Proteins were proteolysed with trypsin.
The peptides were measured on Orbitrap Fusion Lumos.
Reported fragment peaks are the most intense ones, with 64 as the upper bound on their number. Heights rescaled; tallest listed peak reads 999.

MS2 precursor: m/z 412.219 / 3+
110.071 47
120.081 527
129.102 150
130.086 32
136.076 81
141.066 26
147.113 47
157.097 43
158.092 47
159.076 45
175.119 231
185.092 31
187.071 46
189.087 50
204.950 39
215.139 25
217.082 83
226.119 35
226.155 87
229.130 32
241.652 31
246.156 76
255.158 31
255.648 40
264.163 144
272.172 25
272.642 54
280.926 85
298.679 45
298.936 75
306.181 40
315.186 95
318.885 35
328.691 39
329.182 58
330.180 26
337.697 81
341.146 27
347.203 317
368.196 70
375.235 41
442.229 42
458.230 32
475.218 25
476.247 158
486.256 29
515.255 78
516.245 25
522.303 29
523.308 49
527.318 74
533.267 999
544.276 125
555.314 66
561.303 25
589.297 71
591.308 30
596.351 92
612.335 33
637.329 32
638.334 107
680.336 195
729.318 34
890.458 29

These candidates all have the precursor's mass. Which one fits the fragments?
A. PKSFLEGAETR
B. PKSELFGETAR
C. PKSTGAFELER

B (PKSELFGETAR).

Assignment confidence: high, 98%
Fragment ions: [(120.08, "immonium F"), (157.10, "b3^2"), (158.09, "y1-NH3"), (159.08, "GE-CO internal"), (175.12, "y1"), (187.07, "GE internal"), (189.09, "SE-CO internal"), (217.08, "SE internal"), (226.16, "b2"), (229.13, "y2-NH3"), (246.16, "y2"), (330.18, "y3-NH3"), (347.20, "y3"), (442.23, "b4"), (458.23, "y4-H2O"), (476.25, "y4"), (515.26, "y5-H2O"), (516.25, "y5-NH3"), (527.32, "a5"), (533.27, "y5"), (555.31, "b5"), (680.34, "y6")]